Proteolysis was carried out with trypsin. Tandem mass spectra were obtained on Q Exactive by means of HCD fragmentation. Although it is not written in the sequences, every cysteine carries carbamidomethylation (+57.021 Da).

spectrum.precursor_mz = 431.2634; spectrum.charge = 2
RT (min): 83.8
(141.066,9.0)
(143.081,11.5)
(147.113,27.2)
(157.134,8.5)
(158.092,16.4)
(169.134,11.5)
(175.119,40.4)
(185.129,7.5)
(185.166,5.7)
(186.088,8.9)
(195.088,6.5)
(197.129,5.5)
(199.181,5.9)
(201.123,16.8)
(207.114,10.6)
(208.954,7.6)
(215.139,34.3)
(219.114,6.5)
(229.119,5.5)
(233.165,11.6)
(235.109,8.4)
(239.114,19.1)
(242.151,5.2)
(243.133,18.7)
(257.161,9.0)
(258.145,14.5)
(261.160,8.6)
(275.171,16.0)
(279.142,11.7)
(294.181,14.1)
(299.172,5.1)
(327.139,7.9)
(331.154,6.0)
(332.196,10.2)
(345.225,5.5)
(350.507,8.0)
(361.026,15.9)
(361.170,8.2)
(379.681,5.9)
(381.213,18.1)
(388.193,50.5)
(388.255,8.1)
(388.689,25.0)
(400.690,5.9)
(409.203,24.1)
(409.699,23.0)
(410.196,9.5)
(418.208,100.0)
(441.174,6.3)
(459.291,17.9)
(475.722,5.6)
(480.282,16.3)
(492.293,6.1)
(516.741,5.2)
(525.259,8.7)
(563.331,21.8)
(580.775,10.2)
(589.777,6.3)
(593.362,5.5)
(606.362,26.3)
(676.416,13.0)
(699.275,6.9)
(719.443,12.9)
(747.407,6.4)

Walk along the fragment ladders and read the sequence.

Precursor at m/z 431.2634 and 2+, hence neutral mass 860.512 Da.

The y series is read from the C-terminus and starts from water plus a proton (19.018):
y1 147.113: +128.095 = K
y2 275.171: +128.058 = Q
y3 388.255: +113.084 = L/I
y4 459.291: +71.036 = A
y5 606.362: +147.071 = F
y6 719.443: +113.081 = L/I
From the final y ion to the whole peptide (MH+): 142.08 = perhaps A + A

Reading, N- to C-terminus: [142.08 Da]LFALQK (unresolved stretches are given as masses). L = Leu or Ile.

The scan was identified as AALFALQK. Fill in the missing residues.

142.08 Da is AA, whose residues add up to 142.074.
The whole peptide comes to 860.512 Da, against 860.512 measured.

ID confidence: confident
What each peak is:
b2: 143.081
y1: 147.113
y2-18: 257.161
y2-17: 258.145
y2: 275.171
y3: 388.255
y4: 459.291
y5: 606.362
y6: 719.443